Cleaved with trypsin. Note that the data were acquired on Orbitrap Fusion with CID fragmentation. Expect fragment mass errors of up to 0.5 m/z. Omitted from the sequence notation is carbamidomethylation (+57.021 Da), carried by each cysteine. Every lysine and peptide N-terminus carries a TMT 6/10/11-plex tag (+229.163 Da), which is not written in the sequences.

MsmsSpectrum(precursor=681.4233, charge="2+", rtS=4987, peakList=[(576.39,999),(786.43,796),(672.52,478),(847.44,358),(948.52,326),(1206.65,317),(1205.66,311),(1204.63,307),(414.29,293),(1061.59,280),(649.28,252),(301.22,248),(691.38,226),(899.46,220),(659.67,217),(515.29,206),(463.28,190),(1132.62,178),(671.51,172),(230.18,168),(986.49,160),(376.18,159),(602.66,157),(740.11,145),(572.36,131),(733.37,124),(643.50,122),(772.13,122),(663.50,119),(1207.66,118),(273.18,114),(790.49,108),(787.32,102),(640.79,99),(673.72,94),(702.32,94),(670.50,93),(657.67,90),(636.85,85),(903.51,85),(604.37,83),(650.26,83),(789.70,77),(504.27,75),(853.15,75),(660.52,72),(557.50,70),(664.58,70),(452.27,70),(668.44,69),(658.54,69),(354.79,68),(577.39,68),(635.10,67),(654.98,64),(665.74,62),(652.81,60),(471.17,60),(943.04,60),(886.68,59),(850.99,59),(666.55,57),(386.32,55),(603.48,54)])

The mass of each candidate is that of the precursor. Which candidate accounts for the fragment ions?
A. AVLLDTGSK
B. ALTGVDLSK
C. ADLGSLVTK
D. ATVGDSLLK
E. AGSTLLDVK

B (ALTGVDLSK). The number of matched b and y ions is 6 for A, 16 for B, 7 for C, 6 for D and 6 for E.

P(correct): 99%
Peaks accounted for: a1 = 273.18, b1 = 301.22, y1 = 376.18, a2 = 386.32, b2 = 414.29, y2 = 463.28, b3 = 515.29, b4 = 572.36, y3 = 576.39, y3+i = 577.39, b5 = 671.51, precursor-18(2+) = 672.52, y4 = 691.38, b6 = 786.43, b6+i = 787.32, y5 = 790.49, y6 = 847.44, b7 = 899.46, y7 = 948.52, b8 = 986.49, y8 = 1061.59